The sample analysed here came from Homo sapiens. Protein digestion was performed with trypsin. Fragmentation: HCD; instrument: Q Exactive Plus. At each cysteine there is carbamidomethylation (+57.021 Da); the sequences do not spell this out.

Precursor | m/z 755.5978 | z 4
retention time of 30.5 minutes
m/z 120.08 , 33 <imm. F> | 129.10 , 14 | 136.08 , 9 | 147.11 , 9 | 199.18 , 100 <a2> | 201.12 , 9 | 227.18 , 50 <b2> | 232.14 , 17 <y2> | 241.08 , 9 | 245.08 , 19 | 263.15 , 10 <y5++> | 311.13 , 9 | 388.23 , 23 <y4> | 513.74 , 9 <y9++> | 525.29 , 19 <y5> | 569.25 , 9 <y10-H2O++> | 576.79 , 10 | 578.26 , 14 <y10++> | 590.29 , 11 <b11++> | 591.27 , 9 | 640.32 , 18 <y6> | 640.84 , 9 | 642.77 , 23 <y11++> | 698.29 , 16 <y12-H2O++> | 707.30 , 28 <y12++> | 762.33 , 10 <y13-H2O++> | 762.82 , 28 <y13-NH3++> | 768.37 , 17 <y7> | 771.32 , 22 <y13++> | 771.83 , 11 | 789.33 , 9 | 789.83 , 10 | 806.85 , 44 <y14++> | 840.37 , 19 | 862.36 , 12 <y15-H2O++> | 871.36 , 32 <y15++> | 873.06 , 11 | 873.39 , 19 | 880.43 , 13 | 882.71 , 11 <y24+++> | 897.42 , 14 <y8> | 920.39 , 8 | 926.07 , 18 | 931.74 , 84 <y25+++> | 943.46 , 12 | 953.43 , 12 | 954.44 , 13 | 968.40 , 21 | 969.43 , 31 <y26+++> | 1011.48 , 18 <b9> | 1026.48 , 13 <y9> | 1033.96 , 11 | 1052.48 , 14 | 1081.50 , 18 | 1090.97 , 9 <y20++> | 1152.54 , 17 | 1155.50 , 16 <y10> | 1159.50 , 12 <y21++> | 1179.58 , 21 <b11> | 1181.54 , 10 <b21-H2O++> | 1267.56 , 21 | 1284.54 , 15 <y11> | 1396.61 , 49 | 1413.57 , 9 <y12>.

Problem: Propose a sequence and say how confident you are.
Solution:
1. LLFQEAHN[Deamidated]GPAVEAQEEEEEQDHGVGR (0.95)

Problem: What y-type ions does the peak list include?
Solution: y2, y4, y5, y6, y7, y8, y9, y10, y11, y12, y13, y14, y15, y20, y21, y24, y25 and y26.

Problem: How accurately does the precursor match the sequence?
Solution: Taking 755.5971 as the calculated m/z, the error equals +1.0 ppm.